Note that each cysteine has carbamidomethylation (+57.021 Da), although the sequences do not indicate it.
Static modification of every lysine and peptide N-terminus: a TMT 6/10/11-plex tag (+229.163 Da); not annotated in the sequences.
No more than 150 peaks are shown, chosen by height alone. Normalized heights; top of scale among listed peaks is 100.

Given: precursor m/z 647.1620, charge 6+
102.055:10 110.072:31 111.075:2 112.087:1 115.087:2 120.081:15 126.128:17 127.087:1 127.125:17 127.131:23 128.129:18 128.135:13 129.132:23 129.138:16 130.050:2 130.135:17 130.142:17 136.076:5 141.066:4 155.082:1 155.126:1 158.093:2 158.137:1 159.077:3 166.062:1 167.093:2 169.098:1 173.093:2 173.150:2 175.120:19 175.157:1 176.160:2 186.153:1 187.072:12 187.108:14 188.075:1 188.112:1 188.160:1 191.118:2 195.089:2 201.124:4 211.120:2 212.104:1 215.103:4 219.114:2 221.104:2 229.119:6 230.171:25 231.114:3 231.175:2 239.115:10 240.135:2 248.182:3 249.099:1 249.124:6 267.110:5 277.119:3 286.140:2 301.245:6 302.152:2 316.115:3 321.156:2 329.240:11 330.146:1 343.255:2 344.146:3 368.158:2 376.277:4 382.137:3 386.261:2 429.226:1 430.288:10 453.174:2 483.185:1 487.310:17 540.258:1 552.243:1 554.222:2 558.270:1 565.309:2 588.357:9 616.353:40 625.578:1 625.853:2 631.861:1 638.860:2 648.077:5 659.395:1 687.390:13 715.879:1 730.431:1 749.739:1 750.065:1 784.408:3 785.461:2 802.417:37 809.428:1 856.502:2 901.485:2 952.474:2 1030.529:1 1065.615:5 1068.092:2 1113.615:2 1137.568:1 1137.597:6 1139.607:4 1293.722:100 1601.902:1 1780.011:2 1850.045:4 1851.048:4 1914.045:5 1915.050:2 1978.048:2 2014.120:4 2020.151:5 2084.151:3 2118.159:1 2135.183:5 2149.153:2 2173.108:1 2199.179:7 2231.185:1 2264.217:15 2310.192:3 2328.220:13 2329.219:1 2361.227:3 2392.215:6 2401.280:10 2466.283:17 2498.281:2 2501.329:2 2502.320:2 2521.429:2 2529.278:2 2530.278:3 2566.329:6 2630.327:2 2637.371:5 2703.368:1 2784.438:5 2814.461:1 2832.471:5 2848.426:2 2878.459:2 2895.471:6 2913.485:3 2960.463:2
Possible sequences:
1. VTGEADVEFATHEDAVAAM(+15.99)SKDKANM(+15.99)QHR - 98%
Molecular formula: C155[13C]12H268N43[15N]3O55S2 | Monoisotopic mass: 3876.9343 Da | Error: -1.5 ppm | Cleavages seen: 15 of 28 | Source protein: Heterogeneous nuclear ribonucleoprotein H (HNRNPH1, P31943) | Residues: 327-355 | Neutral mass: 3876.928 Da
Fragment assignments: 616.353 b4, 802.417 b6, 110.072 imm H, 230.171 tag ion, 129.132 reporter ion, 127.131 reporter ion, 175.120 y1, 128.129 reporter ion, 126.128 reporter ion, 127.125 reporter ion, 130.142 reporter ion, 487.310 b3, 130.135 reporter ion, 129.138 reporter ion, 120.081 imm F, 687.390 b5, 2328.220 y17-CH4SO, 128.135 reporter ion, 329.240 b1, 430.288 b2, 102.055 imm E, 588.357 a4, 2199.179 y16-CH4SO, 301.245 a1, 2566.329 y19-CH4SO, 2392.215 y17, 1065.615 y7-CH4SO, 2784.438 y21-CH4SO, 2637.371 y20-CH4SO, 1914.045 y13-CH4SO, 2530.278 y18 isotope, 784.408 b6-H2O, 344.146 internal DVE, 316.115 internal EAD, 2084.151 y15-CH4SO, 382.137 internal HED, 2913.485 y22-CH4SO, 286.140 internal ADV, 565.309 y7++, 2529.278 y18, 2848.426 y21, 231.175 tag ion isotope, 368.158 internal THE, 1915.050 y13-CH4SO isotope, 901.485 b7, 2960.463 y22-NH3, 111.075 imm H isotope, 2630.327 y19, 158.093 y1-NH3, 453.174 internal HEDA, 1978.048 y13, 659.395 a5, 483.185 internal THED, 1030.529 b8, 2329.219 y17-CH4SO isotope, 112.087 imm R-NH3, 1601.902 y9

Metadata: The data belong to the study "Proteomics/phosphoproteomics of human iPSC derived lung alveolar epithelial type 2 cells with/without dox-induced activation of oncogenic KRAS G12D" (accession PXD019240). Taxonomy: Homo sapiens. Protein digestion was performed with trypsin. Data acquired on Q Exactive HF-X. Fragment m/z values are singly charged equivalents where a charge could be assigned, and as recorded otherwise.